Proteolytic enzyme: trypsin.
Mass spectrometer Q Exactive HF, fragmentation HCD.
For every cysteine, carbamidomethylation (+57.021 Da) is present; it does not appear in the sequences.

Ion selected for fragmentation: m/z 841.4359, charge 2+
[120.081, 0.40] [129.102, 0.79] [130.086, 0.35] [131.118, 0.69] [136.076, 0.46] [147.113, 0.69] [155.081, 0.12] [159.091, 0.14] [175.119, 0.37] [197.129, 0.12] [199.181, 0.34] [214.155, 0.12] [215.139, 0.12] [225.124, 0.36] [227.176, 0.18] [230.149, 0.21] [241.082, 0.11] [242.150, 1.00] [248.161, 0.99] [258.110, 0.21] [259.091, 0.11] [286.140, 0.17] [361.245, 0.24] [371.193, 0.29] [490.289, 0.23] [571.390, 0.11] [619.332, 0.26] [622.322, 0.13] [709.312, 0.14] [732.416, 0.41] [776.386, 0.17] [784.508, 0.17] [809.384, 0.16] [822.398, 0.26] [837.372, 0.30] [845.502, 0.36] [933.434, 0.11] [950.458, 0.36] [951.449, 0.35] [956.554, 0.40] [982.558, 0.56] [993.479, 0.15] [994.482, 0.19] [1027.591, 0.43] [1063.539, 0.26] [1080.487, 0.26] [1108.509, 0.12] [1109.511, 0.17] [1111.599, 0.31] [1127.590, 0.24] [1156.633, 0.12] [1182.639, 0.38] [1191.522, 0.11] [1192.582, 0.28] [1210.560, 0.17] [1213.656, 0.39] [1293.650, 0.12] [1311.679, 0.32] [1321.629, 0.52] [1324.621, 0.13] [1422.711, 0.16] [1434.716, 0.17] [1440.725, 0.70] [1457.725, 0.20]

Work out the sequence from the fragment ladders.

Precursor m/z 841.4359, charge 2+, neutral mass 1680.857 Da.

Beginning at water plus a proton (19.018), read the y ions from the C-terminus:
y1 147.113: +128.095 = K
y2 248.161: +101.048 = T
y3 361.245: +113.084 = L/I
y4 490.289: +129.044 = E
y5 619.332: +129.043 = E
y6 732.416: +113.084 = L/I
y7 845.502: +113.086 = L/I
y8 982.558: +137.056 = H
y9 1111.599: +129.041 = E
y10 1182.639: +71.040 = A
y11 1311.679: +129.040 = E
y12 1440.725: +129.046 = E
MH+ minus the last y ion: 241.14 = a gap consistent with L/I + Q

Stepping through the b ions from the N-terminus, beginning from a proton (1.007):
b2 242.150: +241.143 = a gap consistent with L/I + Q
b3 371.193: +129.043 = E
b? 837.372: +466.179 = an open gap
b? 950.458: +113.086 = L/I
b? 1063.539: +113.081 = L/I
b? 1192.582: +129.043 = E
b? 1321.629: +129.047 = E
b? 1434.716: +113.087 = L/I
MH+ - H2O - last b ion: 229.14 = a gap consistent with K + T

Combined: <gap 241.143>EEAEHLLEELTK. These steps give only the mass of each gap. Read L as L or I.

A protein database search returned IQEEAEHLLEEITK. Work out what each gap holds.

Gap 241.143 -> IQ (241.143)
Whole peptide: calculated 1680.857 Da, measured 1680.857.

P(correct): 0.99
Peak identities: 129.102 [y1-H2O], 130.086 [y1-NH3], 147.113 [y1], 197.129 [int. IT-H2O], 214.155 [a2], 215.139 [int. IT], 225.124 [b2-NH3], 230.149 [y2-H2O], 241.082 [int. EE-H2O], 242.150 [b2], 248.161 [y2], 258.110 [int. QE], 259.091 [int. EE], 361.245 [y3], 371.193 [b3], 490.289 [y4], 619.332 [y5], 732.416 [y6], 776.386 [y13-NH3 2+], 809.384 [a7], 837.372 [b7], 845.502 [y7], 933.434 [b8-NH3], 950.458 [b8], 982.558 [y8], 1063.539 [b9], 1111.599 [y9], 1182.639 [y10], 1192.582 [b10], 1311.679 [y11], 1321.629 [b11], 1422.711 [y12-H2O], 1434.716 [b12], 1440.725 [y12]
Apparently also in the isolation window: LLDQGEAGDNVGLLLR (2+, m/z 841.96): 175.119 [y1], 227.176 [b2], 571.390 [y5], 784.508 [y7], 956.554 [y9], 1027.591 [y10], 1156.633 [y11], 1213.656 [y12]